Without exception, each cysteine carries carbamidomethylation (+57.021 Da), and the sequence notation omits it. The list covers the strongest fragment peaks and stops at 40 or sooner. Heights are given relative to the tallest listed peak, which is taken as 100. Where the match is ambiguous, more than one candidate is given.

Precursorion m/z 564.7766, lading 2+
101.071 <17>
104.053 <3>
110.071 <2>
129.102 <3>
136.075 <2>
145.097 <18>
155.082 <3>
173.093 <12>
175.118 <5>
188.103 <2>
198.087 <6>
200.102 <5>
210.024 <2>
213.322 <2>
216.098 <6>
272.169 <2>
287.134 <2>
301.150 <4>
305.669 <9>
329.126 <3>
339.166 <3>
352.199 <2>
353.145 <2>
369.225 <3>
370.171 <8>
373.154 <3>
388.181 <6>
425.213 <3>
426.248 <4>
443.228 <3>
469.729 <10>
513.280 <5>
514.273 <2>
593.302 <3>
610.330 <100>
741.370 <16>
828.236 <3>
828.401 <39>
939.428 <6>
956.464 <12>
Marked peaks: 175.118 [y1+ +R]; 272.169 [y2+ +P]; 369.225 [y3+ +P]; 426.248 [y4+ +G]; 513.280 [y5+ +S]; 610.330 [y6+ +P]; 305.669 [y6++]; 741.370 [y7+ +M]; 828.401 [y8+ +S]; 956.464 [y9+ +Q]; 173.093 [b2+ +TA]; 301.150 [b3+ +Q]; 388.181 [b4+ +S]; 352.199 [y3-NH3+]; 593.302 [y6-NH3+]; 939.428 [y9-NH3+]; 469.729 [y9-H2O++]; 155.082 [b2-H2O+]; 370.171 [b4-H2O+]; 145.097 [a2+]; 188.103 [QS-CO internal]; 198.087 [QS-H2O internal]; 200.102 [AQ internal]; 216.098 [QS internal]; 287.134 [AQS internal]; 339.166 [PSGP internal]; 373.154 [MPSG internal]; 101.071 [Imm-Q]; 104.053 [Imm-M]
Leading candidate: TAQSMPSGPPR
Confidence: secure
Elemental formula: C46H77N15O16S | Calculated mass: 1127.5393 Da | Precursor mass error: -0.6 ppm | Share of listed intensity explained: 91% | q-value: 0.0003 | Stretches of unproven order: T1-A2

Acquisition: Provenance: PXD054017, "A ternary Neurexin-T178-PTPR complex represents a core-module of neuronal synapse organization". The study covers Mus musculus and Rattus norvegicus. The digest was prepared with trypsin.